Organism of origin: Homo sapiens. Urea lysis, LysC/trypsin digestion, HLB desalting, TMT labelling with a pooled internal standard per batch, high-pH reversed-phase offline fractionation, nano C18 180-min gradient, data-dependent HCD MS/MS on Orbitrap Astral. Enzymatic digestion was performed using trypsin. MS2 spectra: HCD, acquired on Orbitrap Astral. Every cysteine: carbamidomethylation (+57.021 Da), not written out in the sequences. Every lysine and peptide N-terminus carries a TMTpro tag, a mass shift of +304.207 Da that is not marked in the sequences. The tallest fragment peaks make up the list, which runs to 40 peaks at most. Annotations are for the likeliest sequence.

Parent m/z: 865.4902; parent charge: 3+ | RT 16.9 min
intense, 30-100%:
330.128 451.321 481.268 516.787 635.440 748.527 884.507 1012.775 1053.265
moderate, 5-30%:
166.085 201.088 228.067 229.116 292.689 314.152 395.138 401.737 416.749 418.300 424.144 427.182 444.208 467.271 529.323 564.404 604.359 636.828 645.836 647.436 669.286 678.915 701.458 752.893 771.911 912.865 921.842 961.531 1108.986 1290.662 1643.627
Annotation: y3 (635.440); y4 (748.527); EAE internal (330.128); y1 (451.321); b4 (701.458); b6 (961.531); b9 (1290.662); b1 (418.300); y2 (564.404); LTND internal (444.208)
Top candidate: ISPVMEAEELTNDILAIK, 90%
Modified residues: only the fixed ones | Chemical formula: C103[13C]14H198N22[15N]4O36S | Calculated monoisotopic mass: 2593.4534 Da | Source protein: Arf-GAP with Rho-GAP domain, ANK repeat and PH domain-containing protein 2 (ARAP2, Q8WZ64) | Protein's organism: Homo sapiens | Observed mass: 2593.449 Da | Order not fixed by the main ion series: S2-V4, M5-E6, A7-E9, L10-I14